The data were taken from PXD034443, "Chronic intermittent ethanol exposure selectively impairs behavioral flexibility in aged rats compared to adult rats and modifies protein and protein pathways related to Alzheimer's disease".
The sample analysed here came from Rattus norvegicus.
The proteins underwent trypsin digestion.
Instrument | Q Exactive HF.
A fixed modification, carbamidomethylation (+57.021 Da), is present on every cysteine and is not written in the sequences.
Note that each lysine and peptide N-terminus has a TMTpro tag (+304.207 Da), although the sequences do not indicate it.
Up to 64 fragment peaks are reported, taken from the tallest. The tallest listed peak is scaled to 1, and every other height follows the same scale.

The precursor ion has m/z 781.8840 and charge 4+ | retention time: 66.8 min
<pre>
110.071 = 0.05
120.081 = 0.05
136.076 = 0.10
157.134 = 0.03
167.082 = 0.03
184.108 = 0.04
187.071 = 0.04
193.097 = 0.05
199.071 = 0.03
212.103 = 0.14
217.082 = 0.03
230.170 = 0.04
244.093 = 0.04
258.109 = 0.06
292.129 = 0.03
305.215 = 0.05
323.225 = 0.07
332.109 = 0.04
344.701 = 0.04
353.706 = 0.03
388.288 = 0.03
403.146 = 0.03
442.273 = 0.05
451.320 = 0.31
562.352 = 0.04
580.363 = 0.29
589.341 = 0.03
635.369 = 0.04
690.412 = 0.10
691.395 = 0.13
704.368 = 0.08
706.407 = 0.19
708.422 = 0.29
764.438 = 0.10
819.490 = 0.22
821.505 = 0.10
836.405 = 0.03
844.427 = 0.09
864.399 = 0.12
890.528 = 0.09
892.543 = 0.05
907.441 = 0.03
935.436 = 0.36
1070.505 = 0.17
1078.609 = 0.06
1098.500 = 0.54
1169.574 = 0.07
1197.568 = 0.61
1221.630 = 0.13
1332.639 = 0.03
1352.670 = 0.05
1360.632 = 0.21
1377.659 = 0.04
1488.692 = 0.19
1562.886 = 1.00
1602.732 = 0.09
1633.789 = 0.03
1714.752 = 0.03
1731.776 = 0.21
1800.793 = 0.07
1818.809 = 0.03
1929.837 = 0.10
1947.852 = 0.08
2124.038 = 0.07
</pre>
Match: HFDCAYVYQNESEVGEAIQEK
Certainty: secure, 99%
Elemental formula: C125[13C]14H208N30[15N]4O45S; Monoisotopic mass: 3123.5105 Da; Matched intensity: 66%; Bond coverage: 19 of 20; Precursor neutral mass: 3123.507 Da
Fragment matches: 110.071 imm H, 120.081 imm F, 136.076 imm Y, 187.071 int. GE, 199.071 int. ES-H2O, 217.082 int. ES, 244.093 int. NE, 258.109 int. QE, 292.129 int. YQ, 305.215 intact tag, 442.273 b1, 451.320 y1, 562.352 y2-H2O, 580.363 y2, 589.341 b2, 690.412 y3-H2O, 691.395 y3-NH3, 704.368 b3, 708.422 y3, 821.505 y4, 836.405 a4, 864.399 b4, 892.543 y5, 907.441 a5, 935.436 b5, 1070.505 a6, 1078.609 y7, 1098.500 b6, 1169.574 a7, 1197.568 b7, 1332.639 a8, 1360.632 b8, 1488.692 b9, 1602.732 b10, 1714.752 b11-NH3, 1731.776 b11, 1800.793 b12-H2O, 1818.809 b12, 1929.837 b13-H2O, 1947.852 b13